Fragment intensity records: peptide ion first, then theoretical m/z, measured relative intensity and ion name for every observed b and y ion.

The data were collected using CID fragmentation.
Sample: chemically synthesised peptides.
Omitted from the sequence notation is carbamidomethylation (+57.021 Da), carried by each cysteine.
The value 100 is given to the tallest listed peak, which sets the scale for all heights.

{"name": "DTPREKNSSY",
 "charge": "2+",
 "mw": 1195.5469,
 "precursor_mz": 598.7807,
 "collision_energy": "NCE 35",
 "ions": [[182.081,6,"y1"],[217.082,5,"b2"],[269.113,5,"y2"],[299.645,1,"y5++"],[314.135,1,"b3"],[356.145,3,"y3"],[364.167,2,"y6++"],[421.212,3,"b7++"],[442.217,6,"y7++"],[464.728,5,"b8++"],[470.188,5,"y4"],[490.743,46,"y8++"],[508.244,42,"b9++"],[541.267,100,"y9++"],[727.326,12,"y6"],[841.416,6,"b7"],[883.427,1,"y7"],[928.448,2,"b8"],[980.480,11,"y8"],[1015.480,3,"b9"]]}

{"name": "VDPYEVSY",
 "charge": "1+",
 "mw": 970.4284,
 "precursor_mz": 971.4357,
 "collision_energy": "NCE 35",
 "ions": [[497.224,2,"y4"],[604.261,27,"b5"],[703.330,100,"b6"],[757.340,41,"y6"],[790.362,36,"b7"]]}

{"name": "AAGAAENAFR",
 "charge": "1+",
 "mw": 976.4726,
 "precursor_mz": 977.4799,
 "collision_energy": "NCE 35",
 "ions": [[322.187,4,"y2"],[342.177,2,"b5"],[393.224,11,"y3"],[471.220,2,"b6"],[507.267,100,"y4"],[585.263,10,"b7"],[636.310,8,"y5"],[656.300,23,"b8"],[707.347,7,"y6"],[778.384,13,"y7"],[803.368,15,"b9"],[835.406,33,"y8"],[906.443,10,"y9"]]}

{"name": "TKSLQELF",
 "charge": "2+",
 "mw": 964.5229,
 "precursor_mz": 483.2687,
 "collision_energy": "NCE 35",
 "ions": [[166.086,44,"y1"],[215.637,1,"b4++"],[230.150,18,"b2"],[279.170,10,"y2"],[317.182,1,"b3"],[344.187,8,"b6++"],[400.729,32,"b7++"],[408.213,16,"y3"],[430.266,10,"b4"],[432.745,1,"y7++"],[536.271,10,"y4"],[558.325,24,"b5"],[687.367,18,"b6"],[736.388,26,"y6"],[800.451,100,"b7"]]}

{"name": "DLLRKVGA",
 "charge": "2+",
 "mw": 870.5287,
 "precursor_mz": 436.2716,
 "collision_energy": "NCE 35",
 "ions": [[147.076,4,"y2"],[229.118,6,"b2"],[246.145,3,"y3"],[313.703,2,"b5++"],[322.216,16,"y6++"],[342.202,1,"b3"],[363.237,31,"b6++"],[374.240,3,"y4"],[378.758,100,"y7++"],[391.748,5,"b7++"],[498.303,4,"b4"],[530.341,8,"y5"],[626.398,18,"b5"],[643.425,16,"y6"],[725.467,6,"b6"]]}

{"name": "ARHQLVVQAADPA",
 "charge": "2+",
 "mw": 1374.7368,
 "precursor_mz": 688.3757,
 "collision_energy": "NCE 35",
 "ions": [[228.146,2,"b2"],[302.135,7,"y3"],[365.204,1,"b3"],[444.209,3,"y5"],[466.775,9,"b8++"],[493.263,3,"b4"],[502.293,14,"b9++"],[537.812,17,"b10++"],[572.267,13,"y6"],[595.325,100,"b11++"],[606.347,9,"b5"],[643.852,18,"b12++"],[652.857,3,"y12++"],[671.336,15,"y7"],[705.415,22,"b6"],[770.404,2,"y8"],[804.484,25,"b7"],[883.488,1,"y9"],[932.542,12,"b8"],[1003.580,6,"b9"],[1074.617,17,"b10"],[1148.606,3,"y11"],[1189.644,69,"b11"]]}

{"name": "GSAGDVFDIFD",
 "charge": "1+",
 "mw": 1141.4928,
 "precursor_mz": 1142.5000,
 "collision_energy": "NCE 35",
 "ions": [[388.146,1,"b5"],[487.215,2,"b6"],[634.283,8,"b7"],[656.293,9,"y5"],[749.310,14,"b8"],[755.361,2,"y6"],[862.394,100,"b9"],[998.447,6,"y9"],[1009.463,56,"b10"],[1085.479,1,"y10"]]}

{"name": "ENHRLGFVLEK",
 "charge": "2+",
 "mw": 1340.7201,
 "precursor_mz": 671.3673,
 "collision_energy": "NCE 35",
 "ions": [[276.155,13,"y2"],[389.239,26,"y3"],[427.717,9,"b7++"],[477.251,39,"b8++"],[488.308,13,"y4"],[533.793,35,"b9++"],[537.253,17,"b4"],[549.825,39,"y9++"],[598.315,100,"b10++"],[606.846,78,"y10++"],[635.376,9,"y5"],[650.337,13,"b5"],[692.398,13,"y6"],[707.358,9,"b6"],[805.482,17,"y7"],[854.427,22,"b7"],[953.495,48,"b8"],[961.583,9,"y8"],[1066.579,57,"b9"],[1098.642,4,"y9"],[1195.622,39,"b10"]]}

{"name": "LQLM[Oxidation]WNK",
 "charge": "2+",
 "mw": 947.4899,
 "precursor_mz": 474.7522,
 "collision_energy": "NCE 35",
 "ions": [[147.113,1,"y1"],[242.150,34,"b2"],[261.156,4,"y2"],[355.234,7,"b3"],[418.210,7,"y6++"],[447.235,11,"y3"],[502.269,8,"b4"],[594.270,16,"y4"],[688.349,4,"b5"],[707.354,100,"y5"],[802.392,4,"b6"],[835.413,5,"y6"]]}

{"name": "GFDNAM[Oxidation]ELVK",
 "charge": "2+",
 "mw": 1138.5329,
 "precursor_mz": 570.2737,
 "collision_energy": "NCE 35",
 "ions": [[205.097,19,"b2"],[246.181,21,"y2"],[320.124,18,"b3"],[359.265,10,"y3"],[434.167,10,"b4"],[468.229,42,"y8++"],[488.308,43,"y4"],[505.204,22,"b5"],[541.763,10,"y9++"],[635.343,74,"y5"],[652.240,6,"b6"],[706.380,33,"y6"],[781.282,4,"b7"],[820.423,46,"y7"],[894.366,18,"b8"],[935.450,100,"y8"],[993.435,67,"b9"]]}

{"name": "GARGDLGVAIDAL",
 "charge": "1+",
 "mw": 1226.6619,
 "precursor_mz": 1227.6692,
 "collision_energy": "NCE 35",
 "ions": [[457.215,7,"b5"],[726.389,1,"b8"],[797.426,2,"b9"],[910.510,2,"b10"],[1025.537,100,"b11"],[1096.575,3,"b12"],[1099.611,2,"y11"]]}